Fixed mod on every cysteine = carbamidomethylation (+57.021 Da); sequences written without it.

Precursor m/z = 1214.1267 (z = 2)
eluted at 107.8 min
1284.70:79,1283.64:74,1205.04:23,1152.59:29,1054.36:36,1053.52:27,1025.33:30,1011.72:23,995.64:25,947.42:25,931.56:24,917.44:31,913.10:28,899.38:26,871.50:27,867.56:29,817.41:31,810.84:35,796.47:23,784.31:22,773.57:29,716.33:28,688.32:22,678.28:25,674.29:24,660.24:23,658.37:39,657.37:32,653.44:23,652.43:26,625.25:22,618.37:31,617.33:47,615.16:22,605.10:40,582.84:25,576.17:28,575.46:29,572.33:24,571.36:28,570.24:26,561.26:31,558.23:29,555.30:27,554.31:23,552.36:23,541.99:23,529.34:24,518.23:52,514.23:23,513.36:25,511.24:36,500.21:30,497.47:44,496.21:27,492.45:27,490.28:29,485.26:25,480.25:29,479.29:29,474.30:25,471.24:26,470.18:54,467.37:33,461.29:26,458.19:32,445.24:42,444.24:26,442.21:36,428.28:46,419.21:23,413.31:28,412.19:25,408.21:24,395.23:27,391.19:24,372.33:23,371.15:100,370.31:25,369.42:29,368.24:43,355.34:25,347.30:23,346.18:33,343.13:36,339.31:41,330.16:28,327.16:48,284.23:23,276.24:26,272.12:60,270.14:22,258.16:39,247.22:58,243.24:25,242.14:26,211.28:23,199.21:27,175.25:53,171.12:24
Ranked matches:
1. GDVVVM(ox)VSGALVPSGTTN(deam)TASVHVL	75%
Measured neutral mass: 2426.239 Da
Fragment annotation: {"y3": 368.24, "y4": 467.37, "y5": 554.31, "y6": 625.25, "y13": 1284.70, "b3": 272.12, "b4": 371.15, "b5": 470.18, "b6": 617.33, "b7": 716.33, "b10": 931.56, "a7": 688.32, "precursor-H2O++": 1205.04, "b4 isotope": 372.33}

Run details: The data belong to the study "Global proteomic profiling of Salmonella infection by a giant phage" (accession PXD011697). Derived from Salmonella phage SPN3US. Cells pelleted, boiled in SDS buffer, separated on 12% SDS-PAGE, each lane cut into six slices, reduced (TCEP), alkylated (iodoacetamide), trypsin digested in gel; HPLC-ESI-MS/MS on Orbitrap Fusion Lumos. Experimental condition: material: cells; medium: M9CA medium with glucose. Protease for the digest: trypsin. Instrument of acquisition: Orbitrap Fusion Lumos. Low-resolution MS/MS; allow 0.5 m/z on fragment masses.